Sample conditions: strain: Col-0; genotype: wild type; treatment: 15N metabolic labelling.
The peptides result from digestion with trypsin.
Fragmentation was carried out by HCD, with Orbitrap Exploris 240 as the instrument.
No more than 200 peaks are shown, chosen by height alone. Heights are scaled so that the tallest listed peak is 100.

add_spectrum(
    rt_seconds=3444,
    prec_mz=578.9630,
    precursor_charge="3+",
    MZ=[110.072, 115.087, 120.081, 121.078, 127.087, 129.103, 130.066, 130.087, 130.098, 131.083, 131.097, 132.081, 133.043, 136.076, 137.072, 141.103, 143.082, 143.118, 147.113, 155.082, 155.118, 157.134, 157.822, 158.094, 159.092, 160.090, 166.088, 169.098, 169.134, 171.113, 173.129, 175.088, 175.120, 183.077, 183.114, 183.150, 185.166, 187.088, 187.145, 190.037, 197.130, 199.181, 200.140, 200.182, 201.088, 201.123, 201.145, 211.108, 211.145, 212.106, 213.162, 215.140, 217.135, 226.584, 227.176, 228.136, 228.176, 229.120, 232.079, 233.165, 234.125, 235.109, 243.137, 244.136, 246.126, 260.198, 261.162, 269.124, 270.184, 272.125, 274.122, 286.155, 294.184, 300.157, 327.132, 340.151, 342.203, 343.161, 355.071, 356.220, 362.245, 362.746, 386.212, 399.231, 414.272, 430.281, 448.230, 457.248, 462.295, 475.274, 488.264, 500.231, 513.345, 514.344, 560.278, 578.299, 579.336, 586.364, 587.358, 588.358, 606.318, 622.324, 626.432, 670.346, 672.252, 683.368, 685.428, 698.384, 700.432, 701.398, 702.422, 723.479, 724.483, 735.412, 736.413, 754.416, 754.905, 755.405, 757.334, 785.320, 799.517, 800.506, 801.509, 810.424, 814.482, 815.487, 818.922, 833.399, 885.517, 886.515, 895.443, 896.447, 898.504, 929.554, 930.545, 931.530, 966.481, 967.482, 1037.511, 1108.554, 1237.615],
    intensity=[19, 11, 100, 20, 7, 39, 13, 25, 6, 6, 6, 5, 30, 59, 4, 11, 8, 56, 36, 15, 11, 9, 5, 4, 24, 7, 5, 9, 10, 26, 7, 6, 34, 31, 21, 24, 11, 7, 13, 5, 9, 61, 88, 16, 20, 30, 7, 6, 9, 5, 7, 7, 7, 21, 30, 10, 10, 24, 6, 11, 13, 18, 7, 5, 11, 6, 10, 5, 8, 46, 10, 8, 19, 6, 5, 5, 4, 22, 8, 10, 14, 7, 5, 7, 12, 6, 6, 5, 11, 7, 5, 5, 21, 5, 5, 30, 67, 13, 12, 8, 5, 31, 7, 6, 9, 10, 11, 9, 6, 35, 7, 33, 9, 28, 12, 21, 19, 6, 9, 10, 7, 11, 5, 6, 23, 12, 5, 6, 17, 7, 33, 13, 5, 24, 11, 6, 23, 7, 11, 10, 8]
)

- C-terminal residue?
  Lysine, symbol K.

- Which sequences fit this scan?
    GLVEVEAAAC(cam)LC(cam)TTLK, 99%

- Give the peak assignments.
  y1-H2O+ 129.103
y1-NH3+ 130.087
immonium C(cam) 133.043
a2+ 143.118
y1+ 147.113
b2+ 171.113
y2+ 260.198
b3+ 270.184
b4+ 399.231
y7++ 448.230
y4+ 462.295
y5+ 622.324
b7+ 698.384
y6+ 735.412
y6+ iso1 736.413
y7+ 895.443
y7+ iso1 896.447
y8+ 966.481
y8+ iso1 967.482
y9+ 1037.511
y10+ 1108.554
y11+ 1237.615

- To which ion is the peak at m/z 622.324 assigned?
  Identity of m/z 622.324: y5+ - the last 5 residues (CTTLK), charge 1+.

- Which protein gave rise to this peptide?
  Bifunctional inhibitor/plant lipid transfer protein/seed storage helical domain-containing protein (AN1_LOCUS7698, A0A654ESF6), residues 244 to 259; number of other genes with the same peptide: 3.

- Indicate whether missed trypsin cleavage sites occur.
  Missed cleavages: none.